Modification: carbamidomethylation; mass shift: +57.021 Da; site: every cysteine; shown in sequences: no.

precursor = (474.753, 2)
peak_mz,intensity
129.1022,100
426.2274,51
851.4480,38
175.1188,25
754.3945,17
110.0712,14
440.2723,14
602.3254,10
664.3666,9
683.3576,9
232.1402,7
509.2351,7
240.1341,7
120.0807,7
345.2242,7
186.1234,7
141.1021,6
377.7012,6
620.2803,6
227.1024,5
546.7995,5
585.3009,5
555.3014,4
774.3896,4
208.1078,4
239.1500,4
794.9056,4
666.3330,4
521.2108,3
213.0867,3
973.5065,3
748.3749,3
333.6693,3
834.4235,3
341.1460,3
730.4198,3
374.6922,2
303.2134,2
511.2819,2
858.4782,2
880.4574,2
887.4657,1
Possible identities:
- PPAQDHKR - 99%
Modifications: none
Molecular formula: C40H65N15O12
Theoretical neutral mass: 947.4937 Da
Bond coverage: 7 of 7
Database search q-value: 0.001
Protein match: Trifunctional purine biosynthetic protein adenosine-3 (GART, P22102)
Precursor neutral mass: 947.491 Da
Cleavage: one end was not made by the enzyme
Stretches of unproven order: none
Peak labels: y1 at 175.12, y2 at 303.21, y3 at 440.27, y4 at 555.30, y5 at 683.36, y6 at 754.39, y6(2+) at 377.70, y7 at 851.45, y7(2+) at 426.23, b5 at 509.24, b7 at 774.39, y5-NH3 at 666.33, y5-NH3(2+) at 333.67, y7-NH3 at 834.42, Imm-H at 110.07

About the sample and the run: Sample species: Homo sapiens. Digestion of the proteins employed trypsin. Fragmented by HCD.